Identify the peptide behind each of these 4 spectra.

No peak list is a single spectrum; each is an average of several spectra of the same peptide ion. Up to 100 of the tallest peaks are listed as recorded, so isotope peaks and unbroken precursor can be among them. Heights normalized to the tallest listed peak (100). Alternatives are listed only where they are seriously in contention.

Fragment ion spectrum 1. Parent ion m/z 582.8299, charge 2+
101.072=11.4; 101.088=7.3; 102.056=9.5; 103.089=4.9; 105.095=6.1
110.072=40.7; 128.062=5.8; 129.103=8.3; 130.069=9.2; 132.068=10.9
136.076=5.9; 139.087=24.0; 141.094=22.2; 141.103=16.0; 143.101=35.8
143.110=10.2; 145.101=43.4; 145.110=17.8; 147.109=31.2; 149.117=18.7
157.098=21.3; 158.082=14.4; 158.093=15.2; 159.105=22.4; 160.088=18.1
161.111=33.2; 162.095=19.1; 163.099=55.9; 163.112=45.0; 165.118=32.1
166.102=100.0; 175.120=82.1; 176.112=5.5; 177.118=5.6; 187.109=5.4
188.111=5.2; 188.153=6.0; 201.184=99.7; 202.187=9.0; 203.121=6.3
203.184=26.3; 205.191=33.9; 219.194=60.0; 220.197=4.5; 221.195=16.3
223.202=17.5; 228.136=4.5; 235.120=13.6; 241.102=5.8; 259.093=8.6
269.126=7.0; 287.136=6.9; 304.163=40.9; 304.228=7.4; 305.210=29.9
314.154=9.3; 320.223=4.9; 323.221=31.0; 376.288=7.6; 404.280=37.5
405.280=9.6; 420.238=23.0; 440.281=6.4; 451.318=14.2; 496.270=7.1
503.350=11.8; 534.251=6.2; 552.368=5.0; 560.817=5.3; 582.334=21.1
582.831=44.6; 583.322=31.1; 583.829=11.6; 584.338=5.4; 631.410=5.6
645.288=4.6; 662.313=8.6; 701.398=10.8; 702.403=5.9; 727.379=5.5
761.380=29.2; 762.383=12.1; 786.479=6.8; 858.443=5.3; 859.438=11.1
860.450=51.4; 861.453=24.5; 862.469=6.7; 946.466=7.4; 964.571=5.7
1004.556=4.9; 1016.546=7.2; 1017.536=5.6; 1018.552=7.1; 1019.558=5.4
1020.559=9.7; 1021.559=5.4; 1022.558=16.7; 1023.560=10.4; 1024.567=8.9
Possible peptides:
#1 [iTRAQ8plex]-VVQTEER, 99%
Order not fixed by the main ion series: T4-E5
Labelled peaks:
175.120: y1
304.163: y2
534.251: y4
662.313: y5
761.380: y6
404.280: b1
503.350: b2
631.410: b3
158.093: y1-17
287.136: y2-17
645.288: y5-17
376.288: a1
582.831: prec(2+)
101.072: imm Q
102.056: imm E
305.210: cleaved tag
405.280: b1+i
762.383: y6+i

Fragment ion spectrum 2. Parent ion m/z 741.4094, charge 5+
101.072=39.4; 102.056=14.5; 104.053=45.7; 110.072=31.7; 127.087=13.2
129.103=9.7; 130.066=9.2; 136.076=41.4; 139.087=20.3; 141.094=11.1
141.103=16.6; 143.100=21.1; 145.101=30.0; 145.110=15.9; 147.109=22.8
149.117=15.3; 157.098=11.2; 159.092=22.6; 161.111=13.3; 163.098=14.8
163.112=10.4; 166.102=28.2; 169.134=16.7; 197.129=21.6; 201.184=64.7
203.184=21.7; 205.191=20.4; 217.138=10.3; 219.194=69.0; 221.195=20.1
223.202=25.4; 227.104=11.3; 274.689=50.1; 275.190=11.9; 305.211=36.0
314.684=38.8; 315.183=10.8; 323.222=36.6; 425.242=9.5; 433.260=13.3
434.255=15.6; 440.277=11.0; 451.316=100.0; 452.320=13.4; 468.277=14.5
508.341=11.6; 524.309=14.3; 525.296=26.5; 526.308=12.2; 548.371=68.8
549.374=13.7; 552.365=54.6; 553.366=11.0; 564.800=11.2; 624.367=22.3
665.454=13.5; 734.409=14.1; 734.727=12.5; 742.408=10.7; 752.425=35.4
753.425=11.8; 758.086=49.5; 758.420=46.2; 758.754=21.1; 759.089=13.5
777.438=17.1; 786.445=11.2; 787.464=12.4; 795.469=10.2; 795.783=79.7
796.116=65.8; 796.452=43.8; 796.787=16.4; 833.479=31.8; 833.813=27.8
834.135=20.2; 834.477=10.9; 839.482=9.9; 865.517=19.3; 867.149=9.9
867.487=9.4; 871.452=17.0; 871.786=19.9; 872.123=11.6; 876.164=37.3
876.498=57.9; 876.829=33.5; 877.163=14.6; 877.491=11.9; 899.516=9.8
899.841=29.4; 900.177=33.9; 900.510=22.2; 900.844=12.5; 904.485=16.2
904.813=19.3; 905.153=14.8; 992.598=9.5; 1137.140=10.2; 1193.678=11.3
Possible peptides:
#1 [iTRAQ8plex]-YGVQLIDAAYEAHEEK[iTRAQ8plex]GEVPVMITK[iTRAQ8plex], 90%
Order not fixed by the main ion series: I6-E18, P20-M22
Labelled peaks:
451.316: y1
552.365: y2
665.454: y3
992.598: y6
468.277: b1
525.296: b2
624.367: b3
752.425: b4
865.517: b5
871.452: b18(3+)
904.485: b19(3+)
734.409: b4-18
440.277: a1
425.242: int EVPV
101.072: imm Q
102.056: imm E
104.053: imm M
110.072: imm H
136.076: imm Y
305.211: cleaved tag
452.320: y1+i
526.308: b2+i
553.366: y2+i
753.425: b4+i
871.786: b18(3+)+i
872.123: b18(3+)+2i
904.813: b19(3+)+i
905.153: b19(3+)+2i

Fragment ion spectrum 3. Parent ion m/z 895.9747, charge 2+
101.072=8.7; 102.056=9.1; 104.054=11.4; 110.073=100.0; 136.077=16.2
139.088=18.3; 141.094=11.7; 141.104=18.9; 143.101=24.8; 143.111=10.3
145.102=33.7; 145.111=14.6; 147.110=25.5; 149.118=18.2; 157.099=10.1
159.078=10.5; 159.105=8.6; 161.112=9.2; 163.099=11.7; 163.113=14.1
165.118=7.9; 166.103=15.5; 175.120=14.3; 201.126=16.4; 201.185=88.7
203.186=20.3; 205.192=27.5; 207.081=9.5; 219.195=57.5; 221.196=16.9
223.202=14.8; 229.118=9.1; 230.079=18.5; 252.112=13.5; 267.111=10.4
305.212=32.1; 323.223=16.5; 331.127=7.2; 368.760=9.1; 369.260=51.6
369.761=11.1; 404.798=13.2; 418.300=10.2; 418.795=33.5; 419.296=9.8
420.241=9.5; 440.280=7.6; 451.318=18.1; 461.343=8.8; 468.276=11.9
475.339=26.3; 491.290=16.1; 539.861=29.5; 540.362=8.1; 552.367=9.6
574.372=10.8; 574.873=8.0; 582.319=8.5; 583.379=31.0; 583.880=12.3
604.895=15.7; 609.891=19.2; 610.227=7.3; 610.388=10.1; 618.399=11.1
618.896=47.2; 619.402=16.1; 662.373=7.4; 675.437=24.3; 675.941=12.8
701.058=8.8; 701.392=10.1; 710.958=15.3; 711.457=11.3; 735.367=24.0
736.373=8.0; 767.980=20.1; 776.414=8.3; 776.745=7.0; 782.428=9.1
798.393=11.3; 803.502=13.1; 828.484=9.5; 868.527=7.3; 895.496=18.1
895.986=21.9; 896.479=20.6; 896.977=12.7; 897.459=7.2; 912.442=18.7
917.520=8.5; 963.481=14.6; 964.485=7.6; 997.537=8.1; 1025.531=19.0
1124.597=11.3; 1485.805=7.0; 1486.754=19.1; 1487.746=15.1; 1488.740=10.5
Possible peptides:
#1 [iTRAQ8plex]-WEDIDFETK[iTRAQ8plex], 90%
Order not fixed by the main ion series: E2-D3, I4-D5, F6-E7
Labelled peaks:
451.318: y1
552.367: y2
828.484: y4
491.290: b1
735.367: b3
963.481: b5
895.986: prec(2+)
102.056: imm E
305.212: cleaved tag
736.373: b3+i
896.479: prec(2+)+i
896.977: prec(2+)+2i
964.485: b5+i

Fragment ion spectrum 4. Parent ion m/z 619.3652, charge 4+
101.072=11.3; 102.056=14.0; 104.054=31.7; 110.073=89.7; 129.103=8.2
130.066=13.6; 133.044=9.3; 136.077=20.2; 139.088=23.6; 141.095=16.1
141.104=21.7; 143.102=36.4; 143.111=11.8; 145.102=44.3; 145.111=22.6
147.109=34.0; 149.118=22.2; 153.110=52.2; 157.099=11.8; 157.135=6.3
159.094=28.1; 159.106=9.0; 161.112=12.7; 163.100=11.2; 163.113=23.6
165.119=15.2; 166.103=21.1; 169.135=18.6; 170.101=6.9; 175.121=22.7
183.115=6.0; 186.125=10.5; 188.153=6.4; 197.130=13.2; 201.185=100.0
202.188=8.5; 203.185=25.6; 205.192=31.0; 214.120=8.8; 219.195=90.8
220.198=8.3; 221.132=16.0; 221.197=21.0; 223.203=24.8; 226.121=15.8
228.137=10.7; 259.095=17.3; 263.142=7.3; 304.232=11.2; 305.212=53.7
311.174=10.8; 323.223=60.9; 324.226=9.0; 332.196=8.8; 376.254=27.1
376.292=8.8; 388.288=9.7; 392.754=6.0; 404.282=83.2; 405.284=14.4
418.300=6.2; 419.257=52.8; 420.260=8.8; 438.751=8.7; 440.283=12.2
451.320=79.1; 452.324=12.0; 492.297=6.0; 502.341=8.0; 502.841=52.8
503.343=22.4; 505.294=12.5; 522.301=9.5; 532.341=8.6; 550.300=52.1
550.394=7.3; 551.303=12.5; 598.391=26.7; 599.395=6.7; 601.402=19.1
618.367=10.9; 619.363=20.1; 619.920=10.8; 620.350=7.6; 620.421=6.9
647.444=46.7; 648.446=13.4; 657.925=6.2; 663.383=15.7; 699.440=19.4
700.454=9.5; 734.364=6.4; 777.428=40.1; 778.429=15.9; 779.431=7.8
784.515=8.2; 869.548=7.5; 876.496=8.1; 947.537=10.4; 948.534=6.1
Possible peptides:
#1 [iTRAQ8plex]-VPAK[iTRAQ8plex]PVNC[Carbamidomethyl]MGLTFK[iTRAQ8plex], 99%
Order not fixed by the main ion series: P2-K4, P5-N7, C8-M9, G10-L11
Labelled peaks:
451.320: y1
598.391: y2
699.440: y3
869.548: y5
404.282: b1
502.841: b4(2+)
657.925: b7(2+)
376.292: a1
619.363: prec(4+)
104.054: imm M
133.044: imm C(cam)
305.212: cleaved tag
405.284: b1+i
452.324: y1+i
503.343: b4(2+)+i
599.395: y2+i
700.454: y3+i

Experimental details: Sample: Escherichia coli. The technique used to fragment the peptides was HCD.